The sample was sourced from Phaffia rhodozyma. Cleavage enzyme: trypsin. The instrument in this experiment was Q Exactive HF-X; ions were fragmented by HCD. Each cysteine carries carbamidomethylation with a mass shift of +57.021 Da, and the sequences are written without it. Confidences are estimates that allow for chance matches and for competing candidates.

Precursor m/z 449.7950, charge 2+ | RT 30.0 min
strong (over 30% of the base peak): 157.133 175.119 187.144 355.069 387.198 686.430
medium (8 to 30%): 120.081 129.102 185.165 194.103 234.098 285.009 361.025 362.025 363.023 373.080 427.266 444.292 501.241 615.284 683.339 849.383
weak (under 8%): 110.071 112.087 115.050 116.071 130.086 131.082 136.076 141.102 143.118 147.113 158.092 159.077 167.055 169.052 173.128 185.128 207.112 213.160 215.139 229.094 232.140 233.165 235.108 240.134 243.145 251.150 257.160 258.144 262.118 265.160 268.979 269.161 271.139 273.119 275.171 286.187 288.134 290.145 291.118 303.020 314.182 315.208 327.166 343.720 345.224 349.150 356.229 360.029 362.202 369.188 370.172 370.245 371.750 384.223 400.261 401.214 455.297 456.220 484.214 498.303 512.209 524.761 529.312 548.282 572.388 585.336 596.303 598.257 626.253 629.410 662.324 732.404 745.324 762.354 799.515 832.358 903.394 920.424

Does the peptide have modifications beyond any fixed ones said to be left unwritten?
Yes, it has a diglycine remnant of ubiquitin on K3.

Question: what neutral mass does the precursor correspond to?
The expression (m/z − 1.00728) × 2 evaluates to 897.575 Da.

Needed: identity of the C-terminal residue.
Arginine (R)

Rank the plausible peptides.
{"VIK(gg)VLGR": "99%"}

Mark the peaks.
R-NH3 immonium at 112.087 | y1-NH3 at 158.092 | y1 at 175.119 | a2 at 185.165 | b2 at 213.160 | y2 at 232.140 | y5(2+) at 343.720 | y3 at 345.224 | y6(2+) at 400.261 | y4-NH3 at 427.266 | y4 at 444.292 | b3 at 455.297 | y5 at 686.430 | y6 at 799.515

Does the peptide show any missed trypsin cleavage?
It has none.

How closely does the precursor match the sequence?
Calculated m/z 449.7953 implies an error of -0.6 ppm.